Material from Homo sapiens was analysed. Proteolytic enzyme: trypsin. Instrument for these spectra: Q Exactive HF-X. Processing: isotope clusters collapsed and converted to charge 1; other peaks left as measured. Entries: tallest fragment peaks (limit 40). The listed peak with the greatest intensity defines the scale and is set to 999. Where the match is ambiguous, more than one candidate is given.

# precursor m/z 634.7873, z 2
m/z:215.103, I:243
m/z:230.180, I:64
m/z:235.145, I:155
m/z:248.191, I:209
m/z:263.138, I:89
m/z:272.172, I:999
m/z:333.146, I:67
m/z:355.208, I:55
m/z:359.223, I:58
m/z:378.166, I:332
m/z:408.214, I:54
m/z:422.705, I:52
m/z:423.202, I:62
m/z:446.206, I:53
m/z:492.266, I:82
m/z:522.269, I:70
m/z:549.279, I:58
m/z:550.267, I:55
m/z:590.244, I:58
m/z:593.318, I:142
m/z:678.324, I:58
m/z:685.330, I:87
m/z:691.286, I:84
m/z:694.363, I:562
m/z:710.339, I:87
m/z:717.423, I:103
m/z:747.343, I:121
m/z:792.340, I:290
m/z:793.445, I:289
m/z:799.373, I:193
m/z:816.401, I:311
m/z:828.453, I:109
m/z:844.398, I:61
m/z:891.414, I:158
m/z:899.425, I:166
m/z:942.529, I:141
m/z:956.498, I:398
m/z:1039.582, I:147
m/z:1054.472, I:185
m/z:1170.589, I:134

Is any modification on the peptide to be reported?
Yes, modified as follows: phosphorylation on T8.

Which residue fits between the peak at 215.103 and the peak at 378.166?
The spacing of 163.063 matches tyrosine (Y), whose residue mass is 163.063.

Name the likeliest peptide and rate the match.
DVYVTTHT[+79.9663]PR
Confidence: 0.99
Other possibilities: nothing close

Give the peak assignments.
215.103 = b2 | 235.145 = int VY-CO | 263.138 = int VY | 272.172 = y2 | 355.208 = y3-H3PO4 | 378.166 = b3 | 446.206 = y7^2+ | 492.266 = y4-H3PO4 | 590.244 = y4 | 593.318 = y5-H3PO4 | 691.286 = y5 | 694.363 = y6-H3PO4 | 792.340 = y6 | 891.414 = y7 | 899.425 = b8-H3PO4 | 956.498 = y8-H3PO4 | 1054.472 = y8

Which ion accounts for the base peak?
m/z 272.172: y2, the last 2 residues (PR), charge 1+.

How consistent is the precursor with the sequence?
Expected m/z 634.7872; deviation +0.2 ppm.

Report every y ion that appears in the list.
y2, y4, y5, y6, y7 and y8.

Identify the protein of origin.
E3 ubiquitin-protein ligase RNF4 (RNF4, P78317), residues 105 to 114.